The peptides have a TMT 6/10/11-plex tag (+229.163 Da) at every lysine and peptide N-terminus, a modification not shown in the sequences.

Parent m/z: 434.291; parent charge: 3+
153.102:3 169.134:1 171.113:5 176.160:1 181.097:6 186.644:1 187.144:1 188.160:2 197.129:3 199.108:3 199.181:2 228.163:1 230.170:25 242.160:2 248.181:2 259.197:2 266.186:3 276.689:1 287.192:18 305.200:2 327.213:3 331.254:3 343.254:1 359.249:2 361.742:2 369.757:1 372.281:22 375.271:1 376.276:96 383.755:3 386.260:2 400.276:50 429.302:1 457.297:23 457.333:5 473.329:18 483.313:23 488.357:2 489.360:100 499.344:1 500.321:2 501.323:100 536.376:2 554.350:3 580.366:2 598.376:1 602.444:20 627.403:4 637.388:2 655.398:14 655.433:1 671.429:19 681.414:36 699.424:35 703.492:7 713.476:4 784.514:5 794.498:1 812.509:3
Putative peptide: GLTPTILK
P(correct): 99%
Chemical formula: C55[13C]8H111N11[15N]2O15 | Calculated mass: 1299.8532 Da | Organism: Drosophila melanogaster | Precursor neutral mass: 1299.851 Da
Fragment ions: 376.276 y1, 489.360 y2, 602.444 y3, 703.492 y4, 287.192 b1, 400.276 b2, 501.323 b3, 598.376 b4, 699.424 b5, 812.509 b6, 359.249 y1-NH3, 483.313 b3-H2O, 580.366 b4-H2O, 681.414 b5-H2O, 794.498 b6-H2O, 259.197 a1, 372.281 a2, 473.329 a3, 671.429 a5, 784.514 a6, 171.113 int TP-CO, 181.097 int TP-H2O, 199.108 int TP, 230.170 intact tag

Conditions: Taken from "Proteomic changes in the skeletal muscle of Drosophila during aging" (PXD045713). Source species: Drosophila melanogaster. Experimental condition: run type: fraction series; strain: w1118; material: thorax (skeletal muscle), male; mixed conditions: age 1 week and 8 weeks; fraction: 9. Digestion of the proteins employed trypsin. Acquired on Orbitrap Fusion with HCD.